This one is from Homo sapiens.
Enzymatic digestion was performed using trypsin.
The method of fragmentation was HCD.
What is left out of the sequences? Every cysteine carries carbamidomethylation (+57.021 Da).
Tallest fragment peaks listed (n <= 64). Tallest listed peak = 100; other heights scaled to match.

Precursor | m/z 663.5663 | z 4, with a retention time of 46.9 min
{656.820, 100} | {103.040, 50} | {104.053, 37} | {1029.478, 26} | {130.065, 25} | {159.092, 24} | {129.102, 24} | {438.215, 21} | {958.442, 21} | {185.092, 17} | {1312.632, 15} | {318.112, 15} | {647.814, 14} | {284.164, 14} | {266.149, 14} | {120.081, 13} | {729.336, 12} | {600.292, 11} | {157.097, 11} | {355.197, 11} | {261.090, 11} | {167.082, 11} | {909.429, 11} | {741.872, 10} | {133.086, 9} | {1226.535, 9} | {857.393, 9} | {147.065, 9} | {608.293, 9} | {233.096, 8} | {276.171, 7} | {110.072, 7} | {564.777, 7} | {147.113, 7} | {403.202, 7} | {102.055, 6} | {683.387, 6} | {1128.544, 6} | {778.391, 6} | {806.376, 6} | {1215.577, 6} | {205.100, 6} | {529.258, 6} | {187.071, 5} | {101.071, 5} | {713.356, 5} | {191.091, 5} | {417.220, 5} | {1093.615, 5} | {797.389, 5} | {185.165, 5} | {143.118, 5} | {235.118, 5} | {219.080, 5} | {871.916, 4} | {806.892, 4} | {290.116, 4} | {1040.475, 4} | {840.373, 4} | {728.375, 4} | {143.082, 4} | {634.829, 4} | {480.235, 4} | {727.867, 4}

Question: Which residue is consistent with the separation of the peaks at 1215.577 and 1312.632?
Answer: Observed 97.055, residue mass 97.053, matched to proline (P).

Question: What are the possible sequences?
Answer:
1. FKQWTSMMEGLPSVATQEANMHK (prob. 99%)

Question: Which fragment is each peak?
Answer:
mz,ion
147.113,y1 +K
529.258,y4 +NMH
600.292,y5 +A
729.336,y6 +E
857.393,y7 +Q
958.442,y8 +T
1029.478,y9 +A
1128.544,y10 +V
564.777,y10^2
1215.577,y11 +S
608.293,y11^2
1312.632,y12 +P
656.820,y12^2
438.215,y12^3
713.356,y13^2 +L
741.872,y14^2 +G
871.916,y16^2 +ME
276.171,b2 +FK
778.391,b6
909.429,b7 +M
1040.475,b8 +M
1226.535,b10 +EG
129.102,y1-18
840.373,y7-17
647.814,y12-18^2
797.389,y15-18^2
157.097,internal PS-28
167.082,internal PS-18
185.092,internal PS
187.071,internal EG
219.080,internal SM
233.096,internal ME-28
261.090,internal ME
318.112,internal MEG
355.197,internal GLPS
101.071,immonium Q
102.055,immonium E
104.053,immonium M
110.072,immonium H
120.081,immonium F
159.092,immonium W

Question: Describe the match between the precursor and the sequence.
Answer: By calculation the m/z is 663.5658, which means an error of +0.7 ppm.

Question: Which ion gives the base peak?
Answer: The ion y12^2 accounts for m/z 656.820: the last 12 residues (PSVATQEANMHK), charge 2+.

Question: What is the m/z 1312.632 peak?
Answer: Identity of m/z 1312.632: y12 - the last 12 residues (PSVATQEANMHK), charge 1+.

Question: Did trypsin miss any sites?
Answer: Missed after K2; count 1.